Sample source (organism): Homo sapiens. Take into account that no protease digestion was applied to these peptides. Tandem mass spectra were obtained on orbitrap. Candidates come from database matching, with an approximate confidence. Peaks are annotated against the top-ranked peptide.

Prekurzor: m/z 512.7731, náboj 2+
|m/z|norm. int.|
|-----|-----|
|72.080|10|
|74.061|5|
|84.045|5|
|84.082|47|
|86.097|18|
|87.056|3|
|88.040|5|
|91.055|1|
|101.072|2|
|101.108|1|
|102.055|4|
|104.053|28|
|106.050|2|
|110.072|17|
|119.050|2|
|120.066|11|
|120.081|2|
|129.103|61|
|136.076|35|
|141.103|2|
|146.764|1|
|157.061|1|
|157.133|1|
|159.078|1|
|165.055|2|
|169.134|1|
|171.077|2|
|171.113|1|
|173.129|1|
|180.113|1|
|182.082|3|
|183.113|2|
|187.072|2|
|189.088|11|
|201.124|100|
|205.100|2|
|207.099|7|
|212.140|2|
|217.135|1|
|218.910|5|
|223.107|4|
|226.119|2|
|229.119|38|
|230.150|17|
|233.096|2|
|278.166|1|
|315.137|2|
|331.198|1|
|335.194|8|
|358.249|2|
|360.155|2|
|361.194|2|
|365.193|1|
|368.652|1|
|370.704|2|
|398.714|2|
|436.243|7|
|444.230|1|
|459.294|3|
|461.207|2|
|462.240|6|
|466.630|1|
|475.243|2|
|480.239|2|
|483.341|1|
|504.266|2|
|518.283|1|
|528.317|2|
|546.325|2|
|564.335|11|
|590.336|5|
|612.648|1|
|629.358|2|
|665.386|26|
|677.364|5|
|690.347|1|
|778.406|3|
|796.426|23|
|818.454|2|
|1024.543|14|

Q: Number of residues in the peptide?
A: A total of 9 residues.

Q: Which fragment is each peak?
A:
74.061 Imm-T
84.082 Imm-K-NH3
86.097 Imm-L/I
88.040 a1
101.108 Imm-K
102.055 y1-H2O
104.053 Imm-M
120.066 y1
189.088 y2-H2O
201.124 a2
205.100 internal MT-CO
207.099 y2
212.140 internal TK-H2O
229.119 b2
230.150 internal TK
233.096 internal MT
331.198 internal TKT
335.194 y3
360.155 b3
361.194 internal MTK
398.714 y7++
436.243 y4
444.230 b8-H2O++
459.294 internal TKTK
461.207 b4
462.240 internal MTKT
504.266 p-NH3++
546.325 y5-H2O
564.335 y5
665.386 y6
690.347 b6
778.406 y7-H2O
796.426 y7
818.454 b7
1024.543 p

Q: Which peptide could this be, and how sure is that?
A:
1) DLMTKTKST: almost certain